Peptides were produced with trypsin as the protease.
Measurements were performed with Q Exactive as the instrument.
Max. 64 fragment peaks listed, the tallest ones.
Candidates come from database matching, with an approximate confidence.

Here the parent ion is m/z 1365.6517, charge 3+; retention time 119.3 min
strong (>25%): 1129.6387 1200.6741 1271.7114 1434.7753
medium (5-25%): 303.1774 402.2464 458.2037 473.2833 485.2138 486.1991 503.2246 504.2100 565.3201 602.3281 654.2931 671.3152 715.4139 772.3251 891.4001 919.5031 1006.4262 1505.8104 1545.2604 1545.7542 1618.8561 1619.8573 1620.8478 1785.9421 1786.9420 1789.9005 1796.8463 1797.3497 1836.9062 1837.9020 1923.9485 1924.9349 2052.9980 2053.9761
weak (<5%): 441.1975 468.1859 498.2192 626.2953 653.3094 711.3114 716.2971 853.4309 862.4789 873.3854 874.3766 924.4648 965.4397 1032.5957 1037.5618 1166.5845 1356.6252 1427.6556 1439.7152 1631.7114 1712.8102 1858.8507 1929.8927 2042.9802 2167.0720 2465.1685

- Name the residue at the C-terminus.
  R (arginine).

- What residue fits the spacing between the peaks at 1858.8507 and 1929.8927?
  Here the gap is 71.0420, a match for alanine (A) with its residue mass of 71.0371.

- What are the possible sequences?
  SFGPNPAGYDPDYHINLAIESGC[Carbamidomethyl]NAYAAPLGFLEAVAGR (firm)

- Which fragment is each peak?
  y3 (303.1774), y4 (402.2464), y5 (473.2833), y6 (602.3281), y7 (715.4139), y8 (862.4789), y9 (919.5031), y11 (1129.6387), y11²⁺ (565.3201), y12 (1200.6741), y13 (1271.7114), y14 (1434.7753), y15 (1505.8104), y16 (1619.8573), y18 (1836.9062), y19 (1923.9485), y20 (2052.9980), y29²⁺ (1545.2604), y32²⁺ (1712.8102), b5 (503.2246), b7 (671.3152), b9 (891.4001), b10 (1006.4262), b15 (1631.7114), b16²⁺ (873.3854), b17 (1858.8507), b18 (1929.8927), b18²⁺ (965.4397), y23-H2O²⁺ (1166.5845), b5-H2O (485.2138), b5-NH3 (486.1991), b7-H2O (653.3094), b7-NH3 (654.2931), b8-NH3 (711.3114), b9-NH3 (874.3766), PAGYD internal (504.2100), PDYHI internal (626.2953), y29²⁺+i (1545.7542), y16+i (1620.8478), y18+i (1837.9020)

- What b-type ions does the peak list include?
  b5, b7, b9, b10, b15, b16, b17 and b18.

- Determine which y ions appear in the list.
  y3, y4, y5, y6, y7, y8, y9, y11, y12, y13, y14, y15, y16, y18, y19, y20, y29 and y32.

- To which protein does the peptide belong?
  fructose-bisphosphate aldolase (MXAN_3743, Q1D5Z8), residues 73 to 111.

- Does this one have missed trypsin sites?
  No.